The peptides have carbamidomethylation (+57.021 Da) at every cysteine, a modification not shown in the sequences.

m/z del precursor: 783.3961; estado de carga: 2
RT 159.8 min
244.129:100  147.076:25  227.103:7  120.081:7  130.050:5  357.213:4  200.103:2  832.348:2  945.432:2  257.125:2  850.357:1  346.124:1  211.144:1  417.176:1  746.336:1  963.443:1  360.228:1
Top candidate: AQGFTEDTIVFLPQ (almost certain, 99%)
Calculated monoisotopic mass: 1564.7773 Da
Cleavages seen: 7 of 13
Protein's organism: Homo sapiens
Measured neutral mass: 1564.778 Da
Peaks accounted for: 120.081 F immonium, 130.050 y1-NH3, 147.076 y1, 200.103 b2, 211.144 int(LP), 227.103 y2-NH3, 244.129 y2, 257.125 b3, 346.124 int(TED), 357.213 y3, 360.228 int(IVF), 832.348 b8-H2O, 850.357 b8, 945.432 b9-H2O, 963.443 b9

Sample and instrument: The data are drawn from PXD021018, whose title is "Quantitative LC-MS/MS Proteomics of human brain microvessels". This sample is of Homo sapiens origin. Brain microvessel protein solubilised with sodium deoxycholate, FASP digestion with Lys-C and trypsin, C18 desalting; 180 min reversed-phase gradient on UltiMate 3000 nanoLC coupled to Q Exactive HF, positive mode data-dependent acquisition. The sample: material: brain microvessels; extract: tryptic peptides (FASP). Digested with trypsin. The instrument was Q Exactive HF, and the fragmentation method was HCD.